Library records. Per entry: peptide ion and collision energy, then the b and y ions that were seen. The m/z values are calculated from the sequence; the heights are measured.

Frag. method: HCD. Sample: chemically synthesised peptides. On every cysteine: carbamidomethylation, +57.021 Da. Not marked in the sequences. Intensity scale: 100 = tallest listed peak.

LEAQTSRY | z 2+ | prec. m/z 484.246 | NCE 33
182.081|10 = y1
243.134|8 = b2
314.171|7 = b3
338.182|13 = y2
425.214|36 = y3
526.262|82 = y4
654.321|100 = y5
786.410|2 = b7

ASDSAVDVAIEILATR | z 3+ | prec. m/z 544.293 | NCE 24
159.076|28 = b2
347.204|87 = y3
351.711|21 = y6++
460.288|100 = y4
573.372|60 = y5
646.268|20 = b7
702.414|83 = y6
745.336|30 = b8
815.499|48 = y7
816.373|65 = b9
886.536|24 = y8
929.457|20 = b10
1058.500|48 = b11

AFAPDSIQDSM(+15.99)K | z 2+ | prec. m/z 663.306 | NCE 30
147.113|6 = y1
219.113|60 = b2
290.150|17 = b3
294.148|1 = y2
381.180|7 = y3
496.207|7 = y4
518.734|100 = y9++
554.253|31 = y10++
624.266|12 = y5
737.350|7 = y6
824.382|18 = y7
939.409|16 = y8
1036.462|53 = y9
1107.499|13 = y10